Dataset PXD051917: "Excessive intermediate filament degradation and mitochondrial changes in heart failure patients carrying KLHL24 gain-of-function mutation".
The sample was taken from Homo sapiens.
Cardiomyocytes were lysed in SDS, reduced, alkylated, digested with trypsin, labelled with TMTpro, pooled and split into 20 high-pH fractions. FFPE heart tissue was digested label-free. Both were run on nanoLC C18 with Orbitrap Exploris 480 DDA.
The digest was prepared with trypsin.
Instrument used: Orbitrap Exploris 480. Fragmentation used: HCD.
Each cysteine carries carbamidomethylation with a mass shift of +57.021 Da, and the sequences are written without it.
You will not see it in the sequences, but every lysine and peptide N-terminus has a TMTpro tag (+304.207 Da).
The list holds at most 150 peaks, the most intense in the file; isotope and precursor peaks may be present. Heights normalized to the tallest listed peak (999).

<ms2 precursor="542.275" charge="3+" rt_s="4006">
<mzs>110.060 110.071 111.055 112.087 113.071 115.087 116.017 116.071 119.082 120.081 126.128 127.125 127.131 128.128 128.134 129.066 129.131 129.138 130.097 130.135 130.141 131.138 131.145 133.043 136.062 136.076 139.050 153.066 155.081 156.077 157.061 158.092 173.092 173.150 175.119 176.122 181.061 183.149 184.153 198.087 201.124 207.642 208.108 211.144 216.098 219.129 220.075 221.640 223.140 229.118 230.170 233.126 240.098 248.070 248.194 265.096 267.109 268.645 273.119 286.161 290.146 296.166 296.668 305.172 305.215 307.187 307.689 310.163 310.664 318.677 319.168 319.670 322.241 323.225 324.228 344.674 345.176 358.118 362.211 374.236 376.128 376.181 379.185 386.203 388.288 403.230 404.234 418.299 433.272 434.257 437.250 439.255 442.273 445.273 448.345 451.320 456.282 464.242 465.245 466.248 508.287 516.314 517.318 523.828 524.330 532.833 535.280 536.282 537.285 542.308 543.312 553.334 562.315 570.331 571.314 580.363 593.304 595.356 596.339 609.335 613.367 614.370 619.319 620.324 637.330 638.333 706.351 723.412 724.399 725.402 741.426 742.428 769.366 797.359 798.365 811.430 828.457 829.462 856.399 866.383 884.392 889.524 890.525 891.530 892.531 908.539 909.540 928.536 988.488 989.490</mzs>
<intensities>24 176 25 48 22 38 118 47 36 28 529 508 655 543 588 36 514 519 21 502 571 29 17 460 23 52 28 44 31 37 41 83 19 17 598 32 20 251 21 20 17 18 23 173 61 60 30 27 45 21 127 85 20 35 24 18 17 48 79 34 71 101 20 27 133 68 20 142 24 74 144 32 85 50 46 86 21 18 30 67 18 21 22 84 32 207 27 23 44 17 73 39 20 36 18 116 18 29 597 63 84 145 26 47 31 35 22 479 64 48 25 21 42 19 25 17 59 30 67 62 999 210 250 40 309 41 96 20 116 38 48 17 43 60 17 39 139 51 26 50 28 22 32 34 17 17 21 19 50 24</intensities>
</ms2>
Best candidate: CATCSQPILDR
Assignment confidence: 99%
Runners-up: nothing close
Formula: C60[13C]7H114N18[15N]2O22S2
Share of listed intensity explained: 78%
Backbone bonds with an ion: 10 of 10
Residues whose order the peaks leave open: none
Labelled peaks:
112.09 → imm R-NH3
126.13 → reporter ion
127.13 → reporter ion
127.13 → reporter ion
128.13 → reporter ion
128.13 → reporter ion
129.13 → reporter ion
129.14 → reporter ion
130.14 → reporter ion
130.14 → reporter ion
131.14 → reporter ion
131.15 → reporter ion
133.04 → imm C(cam)
155.08 → internal AT-H2O
158.09 → y1-NH3+
173.09 → internal AT
175.12 → y1+
176.12 → y1+ isotope
183.15 → internal PI-CO
184.15 → internal PI-CO isotope
198.09 → internal SQ-H2O
201.12 → internal LD-CO
211.14 → internal PI
216.10 → internal SQ
220.08 → internal CS-CO
229.12 → internal LD
248.07 → internal CS
273.12 → y2-NH3+
290.15 → y2+
305.22 → whole tag
307.19 → y5++
307.69 → y5++ isotope
324.23 → internal PIL
358.12 → internal CSQ-H2O
362.21 → y6-H2O++
376.13 → internal CSQ
386.20 → y3-NH3+
403.23 → y3+
404.23 → y3+ isotope
437.25 → a1+
439.26 → internal PILD
465.25 → b1+
466.25 → b1+ isotope
508.29 → a2+
516.31 → y4+
517.32 → y4+ isotope
536.28 → b2+
537.29 → b2+ isotope
595.36 → y5-H2O+
596.34 → y5-NH3+
609.34 → a3+
613.37 → y5+
614.37 → y5+ isotope
619.32 → b3-H2O+
620.32 → b3-H2O+ isotope
637.33 → b3+
638.33 → b3+ isotope
723.41 → y6-H2O+
724.40 → y6-NH3+
725.40 → y6-NH3+ isotope
741.43 → y6+
742.43 → y6+ isotope
769.37 → a4+
797.36 → b4+
798.37 → b4+ isotope
811.43 → y7-NH3+
828.46 → y7+
829.46 → y7+ isotope
856.40 → a5+
866.38 → b5-H2O+
884.39 → b5+
988.49 → y8+
989.49 → y8+ isotope